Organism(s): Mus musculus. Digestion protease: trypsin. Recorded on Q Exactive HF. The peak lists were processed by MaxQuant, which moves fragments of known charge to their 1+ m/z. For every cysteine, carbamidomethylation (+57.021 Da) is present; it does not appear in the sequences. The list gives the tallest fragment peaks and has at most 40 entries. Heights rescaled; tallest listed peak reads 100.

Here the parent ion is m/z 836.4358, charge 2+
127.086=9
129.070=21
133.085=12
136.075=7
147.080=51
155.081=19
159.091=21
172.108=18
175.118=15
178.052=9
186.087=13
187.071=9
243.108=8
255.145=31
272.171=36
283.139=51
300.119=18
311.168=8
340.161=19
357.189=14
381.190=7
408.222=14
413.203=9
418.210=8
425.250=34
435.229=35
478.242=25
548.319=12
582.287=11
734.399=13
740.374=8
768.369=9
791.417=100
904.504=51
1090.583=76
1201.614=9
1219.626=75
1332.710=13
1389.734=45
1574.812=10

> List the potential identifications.
PGQGLEWIGWIYPR
Estimated confidence: confident
Alternative assignments: n/a

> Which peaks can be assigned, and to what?
791.42: y6, 1090.58: y8, 1219.63: y9, 283.14: b3, 904.50: y7, 1389.73: y11, 272.17: y2, 255.15: a3, 159.09: Imm-W, 340.16: b4, 155.08: b2, 175.12: y1, 357.19: int. WIG, 186.09: int. GQ, 1332.71: y10, 734.40: y5, 548.32: y4, 582.29: b6, 1574.81: y13, 1201.61: y9-H2O, 768.37: b7, 127.09: a2, 740.37: a7, 418.21: y3-NH3, 243.11: int. GQG, 136.08: Imm-Y